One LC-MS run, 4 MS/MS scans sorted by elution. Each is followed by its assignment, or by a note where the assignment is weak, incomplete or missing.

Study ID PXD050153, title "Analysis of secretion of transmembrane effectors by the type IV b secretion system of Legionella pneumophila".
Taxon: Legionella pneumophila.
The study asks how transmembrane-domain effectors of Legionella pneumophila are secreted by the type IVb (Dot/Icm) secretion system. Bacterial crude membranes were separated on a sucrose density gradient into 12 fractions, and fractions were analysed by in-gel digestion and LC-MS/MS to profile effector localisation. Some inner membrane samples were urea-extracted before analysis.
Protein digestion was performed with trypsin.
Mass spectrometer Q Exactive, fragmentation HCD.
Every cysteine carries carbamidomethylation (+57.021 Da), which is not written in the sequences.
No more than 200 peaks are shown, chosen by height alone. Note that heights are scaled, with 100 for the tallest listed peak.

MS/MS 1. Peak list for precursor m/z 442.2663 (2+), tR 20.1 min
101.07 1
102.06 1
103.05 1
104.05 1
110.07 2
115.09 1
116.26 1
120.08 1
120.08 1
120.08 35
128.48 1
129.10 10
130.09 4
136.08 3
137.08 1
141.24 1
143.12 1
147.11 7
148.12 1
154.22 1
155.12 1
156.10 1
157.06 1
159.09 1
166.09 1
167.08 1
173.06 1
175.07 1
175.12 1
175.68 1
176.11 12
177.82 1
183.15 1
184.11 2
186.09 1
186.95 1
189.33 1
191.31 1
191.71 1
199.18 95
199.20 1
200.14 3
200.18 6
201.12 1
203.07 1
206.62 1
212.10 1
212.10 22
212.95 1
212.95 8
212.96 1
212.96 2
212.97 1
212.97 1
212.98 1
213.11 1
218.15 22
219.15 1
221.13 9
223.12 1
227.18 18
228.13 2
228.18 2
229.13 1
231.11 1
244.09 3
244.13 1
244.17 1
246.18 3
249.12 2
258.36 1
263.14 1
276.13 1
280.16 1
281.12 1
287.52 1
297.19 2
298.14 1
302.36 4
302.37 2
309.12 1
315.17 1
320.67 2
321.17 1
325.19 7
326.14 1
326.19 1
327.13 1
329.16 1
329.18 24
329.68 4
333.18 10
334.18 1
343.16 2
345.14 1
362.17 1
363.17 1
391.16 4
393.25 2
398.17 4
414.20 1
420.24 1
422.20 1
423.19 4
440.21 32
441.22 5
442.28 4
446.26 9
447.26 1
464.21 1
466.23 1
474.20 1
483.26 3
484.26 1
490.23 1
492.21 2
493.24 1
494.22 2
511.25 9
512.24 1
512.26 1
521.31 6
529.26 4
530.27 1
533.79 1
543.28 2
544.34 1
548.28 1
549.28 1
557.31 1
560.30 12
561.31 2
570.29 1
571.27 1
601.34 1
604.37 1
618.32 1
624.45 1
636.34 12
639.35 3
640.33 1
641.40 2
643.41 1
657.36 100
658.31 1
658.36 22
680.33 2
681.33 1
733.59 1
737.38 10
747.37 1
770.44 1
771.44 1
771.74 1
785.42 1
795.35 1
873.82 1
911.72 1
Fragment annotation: y1 (147.11), y2 (218.15), y3 (333.18), y4 (446.26), y5 (560.30), y6 (657.36), y6^2 (329.18), y7 (770.44), b2 (227.18), y1-H2O (129.10), y1-NH3 (130.09), y2-H2O (200.14), y2-NH3 (201.12), y3-H2O (315.17), y5-NH3 (543.28), y6-H2O (639.35), y6-NH3 (640.33), y6-NH3^2 (320.67), a2 (199.18), PN-CO internal (184.11), PN internal (212.10), NI internal (228.13), IPN internal (325.19), NID internal (343.16), NIDA internal (414.20), PNID internal (440.21), PNIDA internal (511.25), y1+i (148.12), a2+i (200.18), y2+i (219.15), b2+i (228.18), y6-NH3^2+i (321.17), IPN internal+i (326.19), y6^2+i (329.68), y3+i (334.18), PNID internal+i (441.22), y4+i (447.26), PNIDA internal+i (512.26), y5+i (561.31), y6+i (658.36), y7+i (771.44)
Peptide: IIPNIDAK
Assignment confidence: confident, 99%
Other candidates: n/a

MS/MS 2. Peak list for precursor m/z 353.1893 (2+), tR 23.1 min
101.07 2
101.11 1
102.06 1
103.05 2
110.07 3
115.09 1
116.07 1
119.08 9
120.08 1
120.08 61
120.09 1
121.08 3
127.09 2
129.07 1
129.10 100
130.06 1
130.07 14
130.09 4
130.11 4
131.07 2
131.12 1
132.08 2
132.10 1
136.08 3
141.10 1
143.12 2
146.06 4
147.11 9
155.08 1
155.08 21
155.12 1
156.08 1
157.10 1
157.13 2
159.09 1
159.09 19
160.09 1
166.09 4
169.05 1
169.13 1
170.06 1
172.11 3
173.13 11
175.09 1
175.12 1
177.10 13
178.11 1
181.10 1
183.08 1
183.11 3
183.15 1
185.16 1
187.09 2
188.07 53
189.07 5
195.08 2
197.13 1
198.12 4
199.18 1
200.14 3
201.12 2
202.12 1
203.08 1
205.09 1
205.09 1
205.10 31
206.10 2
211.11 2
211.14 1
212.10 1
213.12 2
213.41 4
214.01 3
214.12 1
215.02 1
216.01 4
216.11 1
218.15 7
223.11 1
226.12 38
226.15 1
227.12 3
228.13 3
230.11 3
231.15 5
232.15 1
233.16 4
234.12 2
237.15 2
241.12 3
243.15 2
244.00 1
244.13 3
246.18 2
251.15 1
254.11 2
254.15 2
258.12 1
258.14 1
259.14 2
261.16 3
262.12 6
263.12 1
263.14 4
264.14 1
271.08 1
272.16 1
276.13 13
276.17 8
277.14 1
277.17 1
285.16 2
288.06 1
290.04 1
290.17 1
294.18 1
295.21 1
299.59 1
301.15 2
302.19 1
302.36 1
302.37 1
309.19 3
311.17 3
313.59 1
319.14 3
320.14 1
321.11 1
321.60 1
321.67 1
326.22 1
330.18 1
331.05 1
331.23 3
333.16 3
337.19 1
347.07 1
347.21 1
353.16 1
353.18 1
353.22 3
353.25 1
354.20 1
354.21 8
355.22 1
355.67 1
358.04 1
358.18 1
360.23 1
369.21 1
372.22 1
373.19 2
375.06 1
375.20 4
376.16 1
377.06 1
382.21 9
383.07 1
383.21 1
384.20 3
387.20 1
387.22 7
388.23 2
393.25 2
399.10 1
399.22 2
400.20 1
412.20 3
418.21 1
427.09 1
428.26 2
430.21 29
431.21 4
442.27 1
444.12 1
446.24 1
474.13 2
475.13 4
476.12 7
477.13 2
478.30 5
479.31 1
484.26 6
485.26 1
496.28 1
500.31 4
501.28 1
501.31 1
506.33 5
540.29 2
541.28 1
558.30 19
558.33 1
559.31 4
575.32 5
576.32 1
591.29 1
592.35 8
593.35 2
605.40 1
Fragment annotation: none
Peptide: unknown

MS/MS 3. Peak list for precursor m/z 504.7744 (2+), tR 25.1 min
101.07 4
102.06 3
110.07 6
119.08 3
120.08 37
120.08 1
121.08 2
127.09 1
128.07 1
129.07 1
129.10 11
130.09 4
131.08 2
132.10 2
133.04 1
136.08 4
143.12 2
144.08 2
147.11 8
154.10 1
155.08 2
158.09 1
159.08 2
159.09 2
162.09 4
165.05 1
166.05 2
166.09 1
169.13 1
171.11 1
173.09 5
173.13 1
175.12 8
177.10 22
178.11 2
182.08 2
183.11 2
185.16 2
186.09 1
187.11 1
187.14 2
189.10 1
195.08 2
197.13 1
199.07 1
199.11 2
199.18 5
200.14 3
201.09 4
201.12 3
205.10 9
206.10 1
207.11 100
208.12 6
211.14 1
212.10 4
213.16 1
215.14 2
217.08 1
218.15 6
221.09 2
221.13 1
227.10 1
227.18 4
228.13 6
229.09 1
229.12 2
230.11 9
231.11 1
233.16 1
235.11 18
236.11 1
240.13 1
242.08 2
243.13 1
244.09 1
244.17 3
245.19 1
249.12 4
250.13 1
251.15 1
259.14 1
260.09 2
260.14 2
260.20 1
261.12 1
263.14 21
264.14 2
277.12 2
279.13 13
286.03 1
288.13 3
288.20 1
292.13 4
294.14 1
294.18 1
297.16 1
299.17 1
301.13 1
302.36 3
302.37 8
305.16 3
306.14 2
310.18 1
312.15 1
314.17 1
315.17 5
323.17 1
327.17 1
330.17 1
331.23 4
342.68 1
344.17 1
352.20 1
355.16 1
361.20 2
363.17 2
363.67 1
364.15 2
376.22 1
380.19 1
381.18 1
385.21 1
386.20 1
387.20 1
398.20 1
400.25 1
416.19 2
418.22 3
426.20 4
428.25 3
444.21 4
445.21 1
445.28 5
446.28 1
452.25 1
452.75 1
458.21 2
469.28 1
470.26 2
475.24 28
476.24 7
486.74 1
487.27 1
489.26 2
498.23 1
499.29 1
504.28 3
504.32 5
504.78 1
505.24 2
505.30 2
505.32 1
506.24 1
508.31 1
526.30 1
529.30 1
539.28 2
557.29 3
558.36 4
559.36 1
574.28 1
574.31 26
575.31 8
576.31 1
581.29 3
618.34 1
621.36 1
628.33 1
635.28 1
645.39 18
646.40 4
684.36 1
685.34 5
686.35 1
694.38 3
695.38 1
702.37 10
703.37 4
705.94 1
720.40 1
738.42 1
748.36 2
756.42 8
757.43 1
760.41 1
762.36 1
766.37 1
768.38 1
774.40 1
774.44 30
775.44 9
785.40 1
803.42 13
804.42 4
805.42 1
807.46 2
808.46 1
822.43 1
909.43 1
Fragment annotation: y1 (147.11), y2 (218.15), y3 (331.23), y4 (445.28), y5 (558.36), y6 (645.39), y7 (774.44), b2 (235.11), b3 (364.15), y1-H2O (129.10), y1-NH3 (130.09), y2-H2O (200.14), y2-NH3 (201.12), y4-NH3 (428.25), y7-H2O (756.42), y8-H2O^2 (452.25), a2 (207.11), ES-H2O internal (199.07), ES internal (217.08), LN internal (228.13), FE-CO internal (249.12), FE internal (277.12), SLN-H2O internal (297.16), NIA internal (299.17), ESL-H2O internal (312.15), SLN internal (315.17), ESL internal (330.17), ESLN internal (444.21), immonium E (102.06), immonium F (120.08), immonium F+i (121.08), a2+i (208.12), b2+i (236.11), FE-CO internal+i (250.13), ESLN internal+i (445.21), y4+i (446.28), y8-H2O^2+i (452.75), y5+i (559.36), y6+i (646.40), y7-H2O+i (757.43), y7+i (775.44)
Peptide: SFESLNIAK
Assignment confidence: probable, 95%
Other candidates: n/a

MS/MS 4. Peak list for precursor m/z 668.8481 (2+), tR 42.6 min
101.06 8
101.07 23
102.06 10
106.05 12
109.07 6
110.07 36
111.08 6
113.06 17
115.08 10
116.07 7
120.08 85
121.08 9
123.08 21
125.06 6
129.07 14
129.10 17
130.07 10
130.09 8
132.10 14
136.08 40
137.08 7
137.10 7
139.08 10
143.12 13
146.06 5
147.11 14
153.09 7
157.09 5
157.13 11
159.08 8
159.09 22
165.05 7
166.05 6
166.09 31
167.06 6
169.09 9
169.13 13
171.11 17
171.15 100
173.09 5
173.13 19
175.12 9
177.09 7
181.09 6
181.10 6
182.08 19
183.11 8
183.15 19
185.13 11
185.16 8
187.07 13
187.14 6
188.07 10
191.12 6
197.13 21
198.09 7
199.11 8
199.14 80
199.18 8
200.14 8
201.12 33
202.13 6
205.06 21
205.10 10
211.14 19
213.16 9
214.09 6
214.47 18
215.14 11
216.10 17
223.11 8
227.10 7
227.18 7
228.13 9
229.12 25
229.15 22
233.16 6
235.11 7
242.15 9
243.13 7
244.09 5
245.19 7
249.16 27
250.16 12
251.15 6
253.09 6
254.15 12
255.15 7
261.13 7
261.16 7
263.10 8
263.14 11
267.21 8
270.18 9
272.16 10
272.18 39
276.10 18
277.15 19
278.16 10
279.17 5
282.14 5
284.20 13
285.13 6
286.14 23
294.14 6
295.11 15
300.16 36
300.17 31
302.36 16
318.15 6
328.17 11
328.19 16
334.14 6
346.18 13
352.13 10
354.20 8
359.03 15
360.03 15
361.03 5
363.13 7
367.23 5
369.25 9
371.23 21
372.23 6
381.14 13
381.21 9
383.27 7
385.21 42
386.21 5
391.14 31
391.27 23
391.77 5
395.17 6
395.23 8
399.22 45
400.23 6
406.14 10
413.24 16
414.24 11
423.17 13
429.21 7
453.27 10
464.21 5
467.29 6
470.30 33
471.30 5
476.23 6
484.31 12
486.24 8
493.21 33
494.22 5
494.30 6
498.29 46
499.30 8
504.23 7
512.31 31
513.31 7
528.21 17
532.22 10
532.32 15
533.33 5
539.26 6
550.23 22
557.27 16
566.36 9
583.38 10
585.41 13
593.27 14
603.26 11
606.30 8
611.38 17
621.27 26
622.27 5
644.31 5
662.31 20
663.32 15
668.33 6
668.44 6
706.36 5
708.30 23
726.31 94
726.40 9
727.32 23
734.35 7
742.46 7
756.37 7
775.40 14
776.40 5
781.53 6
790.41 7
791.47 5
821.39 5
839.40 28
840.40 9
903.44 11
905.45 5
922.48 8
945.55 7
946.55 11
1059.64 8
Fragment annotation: none
Peptide: no confident match